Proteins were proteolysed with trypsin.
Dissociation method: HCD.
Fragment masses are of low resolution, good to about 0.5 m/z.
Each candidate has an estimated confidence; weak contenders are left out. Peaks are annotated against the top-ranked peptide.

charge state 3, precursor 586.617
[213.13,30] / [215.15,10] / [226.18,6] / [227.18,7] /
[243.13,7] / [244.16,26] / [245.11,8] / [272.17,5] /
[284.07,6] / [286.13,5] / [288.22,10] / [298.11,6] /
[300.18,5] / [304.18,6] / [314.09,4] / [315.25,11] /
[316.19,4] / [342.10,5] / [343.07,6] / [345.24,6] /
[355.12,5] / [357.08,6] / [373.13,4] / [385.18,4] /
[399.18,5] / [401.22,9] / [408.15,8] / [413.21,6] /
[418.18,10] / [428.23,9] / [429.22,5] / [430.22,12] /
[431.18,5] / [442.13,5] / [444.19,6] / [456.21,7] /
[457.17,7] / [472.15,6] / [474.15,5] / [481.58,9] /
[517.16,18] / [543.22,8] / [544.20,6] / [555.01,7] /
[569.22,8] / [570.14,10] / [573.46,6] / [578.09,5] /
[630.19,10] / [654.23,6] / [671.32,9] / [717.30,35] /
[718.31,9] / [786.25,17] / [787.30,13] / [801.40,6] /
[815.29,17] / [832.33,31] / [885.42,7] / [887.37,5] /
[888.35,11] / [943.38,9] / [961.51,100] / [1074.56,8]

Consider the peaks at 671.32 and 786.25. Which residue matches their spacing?
Measured gap 114.93 versus residue mass 115.03: a match to aspartate (D).

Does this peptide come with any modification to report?
Negative.

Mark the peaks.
[(244.16, "y2"), (315.25, "y3"), (430.22, "y4"), (543.22, "y5"), (272.17, "y5(2+)"), (671.32, "y6"), (786.25, "y7"), (885.42, "y8"), (288.22, "b3"), (345.24, "b4"), (444.19, "b5"), (226.18, "y2-18"), (413.21, "y4-17"), (428.23, "b8-18(2+)")]

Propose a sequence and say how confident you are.
ATDGVEWNVDQIDAPK (prob. 0.99)

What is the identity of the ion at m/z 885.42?
The peak at m/z 885.42 belongs to y8, i.e. the last 8 residues (VDQIDAPK), charge 1+.

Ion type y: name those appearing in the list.
y2, y3, y4, y5, y6, y7 and y8.

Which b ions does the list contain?
b3, b4 and b5.

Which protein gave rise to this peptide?
Bacillopeptidase F (bpr, P16397), residues 195 to 210.